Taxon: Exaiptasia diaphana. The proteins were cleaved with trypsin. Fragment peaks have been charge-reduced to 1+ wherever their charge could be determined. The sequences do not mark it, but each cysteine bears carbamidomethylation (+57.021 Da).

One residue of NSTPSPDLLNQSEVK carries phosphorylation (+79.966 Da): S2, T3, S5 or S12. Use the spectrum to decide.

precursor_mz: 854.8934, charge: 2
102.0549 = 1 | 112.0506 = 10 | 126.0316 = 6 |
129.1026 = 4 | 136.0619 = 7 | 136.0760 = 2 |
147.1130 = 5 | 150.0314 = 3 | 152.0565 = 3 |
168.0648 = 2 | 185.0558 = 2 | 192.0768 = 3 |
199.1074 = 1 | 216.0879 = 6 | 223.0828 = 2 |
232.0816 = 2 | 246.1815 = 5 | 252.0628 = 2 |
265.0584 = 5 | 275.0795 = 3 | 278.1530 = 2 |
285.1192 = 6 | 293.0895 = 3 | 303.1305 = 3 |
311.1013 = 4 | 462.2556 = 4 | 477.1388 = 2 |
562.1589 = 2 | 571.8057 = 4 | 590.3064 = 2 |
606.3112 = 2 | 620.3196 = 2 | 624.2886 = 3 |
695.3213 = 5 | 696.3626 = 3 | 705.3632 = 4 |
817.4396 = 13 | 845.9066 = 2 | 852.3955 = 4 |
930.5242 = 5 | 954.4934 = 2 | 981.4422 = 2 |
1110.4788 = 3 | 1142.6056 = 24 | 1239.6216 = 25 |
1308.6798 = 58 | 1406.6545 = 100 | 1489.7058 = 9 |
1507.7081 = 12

Supporting ion data: b3+ at 303.1305 and y12+ at 1406.6545. Fit: S5, not T3. The modification must be on S5, not on S2, to fit b3+ at 303.1305, y12+ at 1406.6545 and y13+ at 1507.7081. Supporting ion data: y7+ at 817.4396, y8+ at 930.5242 and y10+ at 1142.6056. Fit: S5, not S12. NSTPS[+79.9663]PDLLNQSEVK, modified at S5.

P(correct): 99%
Peak labels: 1406.6545 y12+, 1308.6798 y12-H3PO4+, 1142.6056 y10+, 817.4396 y7+, 1507.7081 y13+, 1489.7058 y13-H2O+, 285.1192 b3-H2O+, 695.3213 y12-NH3++, 265.0584 PS[+79.9663] internal, 930.5242 y8+, 246.1815 y2+, 147.1130 y1+, 705.3632 y13-H3PO4++, 462.2556 y4+, 571.8057 y10++, 129.1026 y1-H2O+, 303.1305 b3+, 606.3112 y11-H3PO4++, 477.1388 PS[+79.9663]PD internal, 185.0558 b2-NH3+, 199.1074 TP internal, 102.0549 E immonium